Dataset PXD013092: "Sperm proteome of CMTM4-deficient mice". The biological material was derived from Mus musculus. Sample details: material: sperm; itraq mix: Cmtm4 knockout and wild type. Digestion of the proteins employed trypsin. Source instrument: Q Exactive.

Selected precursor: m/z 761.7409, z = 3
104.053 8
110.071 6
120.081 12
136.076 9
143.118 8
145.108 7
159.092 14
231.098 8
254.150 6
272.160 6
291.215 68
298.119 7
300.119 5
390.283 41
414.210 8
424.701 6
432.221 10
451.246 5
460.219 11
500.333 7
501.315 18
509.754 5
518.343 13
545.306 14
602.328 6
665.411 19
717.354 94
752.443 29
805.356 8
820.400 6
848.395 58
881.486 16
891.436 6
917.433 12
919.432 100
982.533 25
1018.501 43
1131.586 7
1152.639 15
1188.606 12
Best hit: (itraq4)-EGTIGDMAVLGITESFQVK(itraq4) (confident)
PTMs: an iTRAQ 4-plex tag on the N-terminus and an iTRAQ 4-plex tag on K19; Formula: C95[13C]6H167N23[15N]2O32S; Precursor error: -2.8 ppm; Share of listed intensity explained: 87%; Bonds covered: 16 of 18; From protein: T-complex protein 1 subunit beta (Cct2, P80314); Position in protein: 482-500
Matched peaks:
- imm(M), 104.05
- imm(F), 120.08
- intact tag, 145.11
- internal-TE, 231.10
- internal-GTI-H2O, 254.15
- internal-GTI, 272.16
- y1, 291.22
- y2, 390.28
- b3-H2O, 414.21
- b3, 432.22
- y3-H2O, 500.33
- y3-NH3, 501.32
- y3, 518.34
- b4, 545.31
- b5, 602.33
- y4, 665.41
- b6, 717.35
- y5, 752.44
- a7, 820.40
- b7, 848.40
- y6, 881.49
- a8, 891.44
- b8, 919.43
- y7, 982.53
- b9, 1018.50
- b10, 1131.59
- y9, 1152.64
- b11, 1188.61